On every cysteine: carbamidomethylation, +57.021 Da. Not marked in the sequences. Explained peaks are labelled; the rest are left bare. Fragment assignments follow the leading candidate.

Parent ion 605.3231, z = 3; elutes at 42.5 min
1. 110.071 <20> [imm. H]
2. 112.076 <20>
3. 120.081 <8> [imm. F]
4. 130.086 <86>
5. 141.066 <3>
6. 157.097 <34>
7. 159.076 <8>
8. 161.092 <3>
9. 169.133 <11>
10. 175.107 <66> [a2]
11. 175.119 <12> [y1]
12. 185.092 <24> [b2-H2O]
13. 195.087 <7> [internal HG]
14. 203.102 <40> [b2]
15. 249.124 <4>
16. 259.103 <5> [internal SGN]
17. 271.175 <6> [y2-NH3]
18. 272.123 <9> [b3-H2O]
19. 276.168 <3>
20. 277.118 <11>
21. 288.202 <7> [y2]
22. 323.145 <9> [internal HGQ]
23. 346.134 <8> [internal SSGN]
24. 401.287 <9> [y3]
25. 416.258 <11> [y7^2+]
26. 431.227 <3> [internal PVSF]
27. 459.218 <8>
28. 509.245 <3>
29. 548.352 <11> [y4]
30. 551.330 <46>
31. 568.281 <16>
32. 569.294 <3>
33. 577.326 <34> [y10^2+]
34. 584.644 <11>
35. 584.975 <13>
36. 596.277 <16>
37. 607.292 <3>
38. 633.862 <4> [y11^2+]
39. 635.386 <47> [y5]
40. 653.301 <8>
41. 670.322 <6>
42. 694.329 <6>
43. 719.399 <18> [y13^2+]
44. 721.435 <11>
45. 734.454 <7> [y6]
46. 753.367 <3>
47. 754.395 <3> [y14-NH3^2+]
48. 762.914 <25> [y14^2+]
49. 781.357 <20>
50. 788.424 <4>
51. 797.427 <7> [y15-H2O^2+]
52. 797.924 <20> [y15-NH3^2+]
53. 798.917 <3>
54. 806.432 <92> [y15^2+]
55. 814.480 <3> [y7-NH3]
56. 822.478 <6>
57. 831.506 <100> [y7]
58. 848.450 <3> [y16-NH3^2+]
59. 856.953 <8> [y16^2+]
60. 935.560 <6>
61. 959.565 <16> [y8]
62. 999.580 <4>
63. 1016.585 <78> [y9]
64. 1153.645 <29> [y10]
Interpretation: TTSSGNLHGQPVSFLLR
Est. probability: 99%
Monoisotopic mass: 1812.9482 Da; Precursor mass error: -0.4 ppm; Protein: Arginase-2, mitochondrial (ARG2, P78540); Protein positions: 153-169; Protein's organism: Homo sapiens; Measured neutral mass: 1812.947 Da; Order not shown by the fragments: G5-N6

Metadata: The sample was obtained from Homo sapiens. The method of fragmentation was HCD.